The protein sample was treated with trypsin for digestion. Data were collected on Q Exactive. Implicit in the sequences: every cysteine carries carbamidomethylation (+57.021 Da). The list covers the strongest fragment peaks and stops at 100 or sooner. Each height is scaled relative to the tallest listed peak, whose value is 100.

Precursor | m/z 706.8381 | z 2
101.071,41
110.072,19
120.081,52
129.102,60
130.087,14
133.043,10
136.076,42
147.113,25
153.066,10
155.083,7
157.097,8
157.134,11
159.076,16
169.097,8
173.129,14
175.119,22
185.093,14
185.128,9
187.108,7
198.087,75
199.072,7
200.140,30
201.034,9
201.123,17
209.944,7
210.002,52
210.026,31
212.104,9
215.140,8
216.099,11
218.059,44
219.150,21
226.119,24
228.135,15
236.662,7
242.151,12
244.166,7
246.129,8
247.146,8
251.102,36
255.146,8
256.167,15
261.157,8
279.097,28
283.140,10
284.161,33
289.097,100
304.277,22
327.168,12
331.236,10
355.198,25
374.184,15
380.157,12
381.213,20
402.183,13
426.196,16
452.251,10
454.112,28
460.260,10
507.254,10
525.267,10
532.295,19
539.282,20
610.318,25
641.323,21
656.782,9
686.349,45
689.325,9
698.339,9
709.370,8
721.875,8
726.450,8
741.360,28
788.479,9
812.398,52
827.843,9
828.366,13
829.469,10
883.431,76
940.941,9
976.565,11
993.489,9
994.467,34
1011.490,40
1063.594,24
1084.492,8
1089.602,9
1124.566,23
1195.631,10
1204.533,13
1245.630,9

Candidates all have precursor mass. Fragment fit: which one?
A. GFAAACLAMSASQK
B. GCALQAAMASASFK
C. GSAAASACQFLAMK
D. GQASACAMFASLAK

Option: B; peptide: GCALQAAMASASFK.

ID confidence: secure
Assigned peaks: 101.071 is Q immonium | 120.081 is F immonium | 129.102 is y1-H2O | 130.087 is y1-NH3 | 133.043 is C(cam) immonium | 147.113 is y1 | 218.059 is b2 | 289.097 is b3 | 374.184 is a4 | 381.213 is y3 | 402.183 is b4 | 452.251 is y4 | 539.282 is y5 | 610.318 is y6 | 741.360 is y7 | 812.398 is y8 | 883.431 is y9 | 993.489 is y10-H2O | 994.467 is y10-NH3 | 1011.490 is y10 | 1124.566 is y11